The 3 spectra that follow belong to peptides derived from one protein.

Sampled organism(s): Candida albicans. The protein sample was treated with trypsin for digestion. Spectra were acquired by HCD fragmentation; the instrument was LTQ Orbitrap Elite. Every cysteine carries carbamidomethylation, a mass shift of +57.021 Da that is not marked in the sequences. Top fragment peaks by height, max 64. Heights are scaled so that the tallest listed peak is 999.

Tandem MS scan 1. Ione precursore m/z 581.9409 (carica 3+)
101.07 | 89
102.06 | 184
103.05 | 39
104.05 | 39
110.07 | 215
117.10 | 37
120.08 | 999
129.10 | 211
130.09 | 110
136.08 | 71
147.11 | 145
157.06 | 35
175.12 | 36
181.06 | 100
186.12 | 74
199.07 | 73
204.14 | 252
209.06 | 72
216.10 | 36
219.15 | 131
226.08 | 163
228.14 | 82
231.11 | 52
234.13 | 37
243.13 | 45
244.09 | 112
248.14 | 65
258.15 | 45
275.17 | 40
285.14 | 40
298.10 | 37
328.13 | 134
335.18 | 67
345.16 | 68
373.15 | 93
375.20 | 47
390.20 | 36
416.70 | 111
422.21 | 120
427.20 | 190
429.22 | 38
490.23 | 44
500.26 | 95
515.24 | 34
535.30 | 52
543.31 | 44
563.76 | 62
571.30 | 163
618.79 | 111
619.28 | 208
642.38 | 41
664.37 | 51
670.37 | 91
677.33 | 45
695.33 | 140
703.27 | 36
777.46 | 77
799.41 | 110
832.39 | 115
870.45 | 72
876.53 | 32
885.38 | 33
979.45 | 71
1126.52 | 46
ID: ENFVQFFHCISMGK
P(correct): 99%
Interpreted peaks: y1 147.11, y2 204.14, y3 335.18, y4 422.21, y5 535.30, y6 695.33, y7 832.39, y7 2+ 416.70, y8 979.45, y9 1126.52, y9 2+ 563.76, y11 2+ 677.33, b2 244.09, b4 490.23, y1-H2O 129.10, y1-NH3 130.09, y2-H2O 186.12, y10-H2O 2+ 618.79, y10-NH3 2+ 619.28, b2-H2O 226.08, b3-H2O 373.15, a1 102.06, a2 216.10, internal VQ 228.14, internal FH 285.14, internal HC 298.10, internal FVQ 375.20, imm Q 101.07, imm M 104.05, imm H 110.07, imm F 120.08
Likely interfering peptide: RGSQAAVEAVIEFLQK (3+), giving y2 275.17, b4 429.22, b5 500.26, b6 571.30, y5 664.37, b7 670.37, y6 777.46, b8 799.41, b9 870.45, y7 876.53

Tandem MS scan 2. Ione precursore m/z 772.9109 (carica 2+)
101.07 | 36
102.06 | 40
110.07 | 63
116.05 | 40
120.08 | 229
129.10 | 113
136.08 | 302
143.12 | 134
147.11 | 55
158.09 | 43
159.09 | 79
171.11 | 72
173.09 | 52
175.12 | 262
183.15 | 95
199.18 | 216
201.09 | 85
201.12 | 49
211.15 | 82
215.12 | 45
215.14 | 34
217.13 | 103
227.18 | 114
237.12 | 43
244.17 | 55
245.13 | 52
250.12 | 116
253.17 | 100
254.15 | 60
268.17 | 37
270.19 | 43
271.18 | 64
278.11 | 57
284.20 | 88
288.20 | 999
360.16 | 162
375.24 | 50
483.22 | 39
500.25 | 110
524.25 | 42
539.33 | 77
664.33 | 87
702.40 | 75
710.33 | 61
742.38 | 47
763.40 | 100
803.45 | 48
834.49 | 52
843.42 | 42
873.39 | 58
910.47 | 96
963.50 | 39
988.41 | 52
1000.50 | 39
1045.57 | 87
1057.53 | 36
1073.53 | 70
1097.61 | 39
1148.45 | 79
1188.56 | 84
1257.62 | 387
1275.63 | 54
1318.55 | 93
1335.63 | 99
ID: LRDDLETWLDLR
P(correct): 99%
Interpreted peaks: y1 175.12, y2 288.20, y5 702.40, y6 803.45, y8 1045.57, y10 1275.63, b2 270.19, b4 500.25, b6 742.38, b7 843.42, b10 1257.62, y1-NH3 158.09, y2-NH3 271.18, b2-NH3 253.17, b4-NH3 483.22, imm E 102.06, imm W 159.09

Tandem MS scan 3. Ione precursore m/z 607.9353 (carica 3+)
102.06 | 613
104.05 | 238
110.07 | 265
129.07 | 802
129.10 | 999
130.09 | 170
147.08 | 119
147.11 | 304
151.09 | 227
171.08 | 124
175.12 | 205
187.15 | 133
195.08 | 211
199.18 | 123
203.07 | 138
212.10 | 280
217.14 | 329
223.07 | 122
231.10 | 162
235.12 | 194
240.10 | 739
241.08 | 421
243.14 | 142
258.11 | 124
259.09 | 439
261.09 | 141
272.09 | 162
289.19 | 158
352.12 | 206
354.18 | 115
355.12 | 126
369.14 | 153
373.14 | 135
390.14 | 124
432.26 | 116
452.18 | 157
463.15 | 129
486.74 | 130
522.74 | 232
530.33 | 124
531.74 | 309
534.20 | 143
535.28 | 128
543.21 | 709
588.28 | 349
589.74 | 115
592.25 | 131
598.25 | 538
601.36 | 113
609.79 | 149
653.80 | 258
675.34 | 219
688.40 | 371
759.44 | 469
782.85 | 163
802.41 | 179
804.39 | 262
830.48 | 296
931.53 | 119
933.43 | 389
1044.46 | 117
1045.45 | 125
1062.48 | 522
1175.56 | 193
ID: EQEEMIEEENEREK
P(correct): 99%
Interpreted peaks: y1 147.11, y3 432.26, y5 675.34, y6 804.39, y7 933.43, y8 1062.48, y8 2+ 531.74, y9 1175.56, y9 2+ 588.28, y10 2+ 653.80, y12 2+ 782.85, b2 258.11, y1-H2O 129.10, y1-NH3 130.09, y8-H2O 1044.46, y8-NH3 1045.45, y8-H2O 2+ 522.74, b2-H2O 240.10, b2-NH3 241.08, b3-H2O 369.14, a1 102.06, internal EEN-H2O 355.12, internal EEN 373.14, internal EEM 390.14, imm M 104.05

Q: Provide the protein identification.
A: Mrs7p (MRS7, A0A1D8PCG9).

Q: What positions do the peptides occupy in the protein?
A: ENFVQFFHCISMGK (241-254), LRDDLETWLDLR (350-361), EQEEMIEEENEREK (425-438).

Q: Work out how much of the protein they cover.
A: Sequence coverage is 8% (40 of 508 residues).